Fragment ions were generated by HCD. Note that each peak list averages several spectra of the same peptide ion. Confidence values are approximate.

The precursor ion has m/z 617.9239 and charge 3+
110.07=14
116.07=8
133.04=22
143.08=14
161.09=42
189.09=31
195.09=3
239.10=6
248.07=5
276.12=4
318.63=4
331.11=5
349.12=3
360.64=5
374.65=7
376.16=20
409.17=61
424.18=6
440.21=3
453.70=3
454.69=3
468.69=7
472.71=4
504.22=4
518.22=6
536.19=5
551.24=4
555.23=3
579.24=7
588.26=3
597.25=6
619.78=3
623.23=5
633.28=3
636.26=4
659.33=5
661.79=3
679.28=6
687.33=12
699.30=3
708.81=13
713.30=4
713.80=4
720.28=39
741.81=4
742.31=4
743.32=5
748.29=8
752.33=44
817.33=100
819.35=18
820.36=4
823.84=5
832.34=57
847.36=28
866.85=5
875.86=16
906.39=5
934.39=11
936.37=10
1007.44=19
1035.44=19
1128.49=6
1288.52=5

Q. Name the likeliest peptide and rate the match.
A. TSC[Carbamidomethyl]SSRPC[Carbamidomethyl]VPPSC[Carbamidomethyl]HGY (confident)

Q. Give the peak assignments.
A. 110.07: immonium H | 133.04: immonium C(cam) | 161.09: a2 | 189.09: b2 | 195.09: internal-HG | 239.10: y2 | 248.07: internal-SC[Carbamidomethyl] | 331.11: b3-H2O | 349.12: b3 | 360.64: y6 2+ | 376.16: y3 | 409.17: y7 2+ | 468.69: b8 2+ | 518.22: b9 2+ | 536.19: y4 | 555.23: y14 3+ | 579.24: internal-PPSC[Carbamidomethyl]H | 623.23: y5 | 636.26: internal-PPSC[Carbamidomethyl]HG | 679.28: b6 | 708.81: y12 2+ | 720.28: y6 | 743.32: y13-H2O 2+ | 752.33: y13 2+ | 817.33: y7 | 832.34: y14 2+ | 866.85: y15-H2O 2+ | 875.86: y15 2+ | 936.37: b8 | 1007.44: a9 | 1035.44: b9